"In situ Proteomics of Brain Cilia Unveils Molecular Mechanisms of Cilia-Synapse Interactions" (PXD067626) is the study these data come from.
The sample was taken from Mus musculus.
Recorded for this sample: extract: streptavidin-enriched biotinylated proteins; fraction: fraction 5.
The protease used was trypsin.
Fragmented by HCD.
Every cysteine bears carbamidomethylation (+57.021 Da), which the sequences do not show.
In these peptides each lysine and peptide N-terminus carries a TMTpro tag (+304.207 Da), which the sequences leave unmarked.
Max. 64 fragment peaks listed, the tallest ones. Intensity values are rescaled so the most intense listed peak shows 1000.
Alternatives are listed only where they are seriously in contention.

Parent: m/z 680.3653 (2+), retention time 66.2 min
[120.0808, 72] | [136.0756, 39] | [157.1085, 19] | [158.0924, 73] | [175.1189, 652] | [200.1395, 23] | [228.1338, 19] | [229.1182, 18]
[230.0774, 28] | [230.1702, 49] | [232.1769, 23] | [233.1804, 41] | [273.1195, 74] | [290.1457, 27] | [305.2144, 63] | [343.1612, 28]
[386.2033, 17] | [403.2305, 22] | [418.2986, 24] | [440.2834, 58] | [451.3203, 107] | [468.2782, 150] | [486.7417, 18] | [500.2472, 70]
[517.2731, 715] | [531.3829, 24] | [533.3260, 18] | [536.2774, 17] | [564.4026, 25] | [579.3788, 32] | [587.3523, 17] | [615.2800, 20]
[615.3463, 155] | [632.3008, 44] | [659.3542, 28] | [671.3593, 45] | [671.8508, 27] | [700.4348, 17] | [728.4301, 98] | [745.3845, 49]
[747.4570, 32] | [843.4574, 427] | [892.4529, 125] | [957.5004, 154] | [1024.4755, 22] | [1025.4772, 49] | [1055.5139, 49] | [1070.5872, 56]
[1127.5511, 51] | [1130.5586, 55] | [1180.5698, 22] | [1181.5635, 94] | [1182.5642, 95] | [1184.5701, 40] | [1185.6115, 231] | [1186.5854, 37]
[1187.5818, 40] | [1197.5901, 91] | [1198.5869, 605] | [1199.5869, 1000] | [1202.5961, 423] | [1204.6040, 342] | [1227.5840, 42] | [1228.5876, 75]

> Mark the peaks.
175.12 = y1, 290.15 = y2, 403.23 = y3, 517.27 = y4, 632.30 = y5, 745.38 = y6, 892.45 = y7, 468.28 = b1, 615.35 = b2, 728.43 = b3, 843.46 = b4, 957.50 = b5, 1070.59 = b6, 1185.61 = b7, 157.11 = y1-H2O, 158.09 = y1-NH3, 273.12 = y2-NH3, 386.20 = y3-NH3, 500.25 = y4-NH3, 440.28 = a1, 587.35 = a2, 700.43 = a3, 671.36 = parent-H2O++, 671.85 = parent-NH3++, 200.14 = NL-CO internal, 228.13 = NL internal, 229.12 = LD internal, 230.08 = DN internal, 343.16 = LDN internal, 120.08 = immonium F, 136.08 = immonium Y, 305.21 = cleaved tag

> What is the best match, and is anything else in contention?
YFLDNLDR (prob. 99%)

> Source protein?
Guanine nucleotide-binding protein subunit alpha-12 (Gna12, P27600), residues 179 to 186.

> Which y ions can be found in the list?
y1, y2, y3, y4, y5, y6 and y7.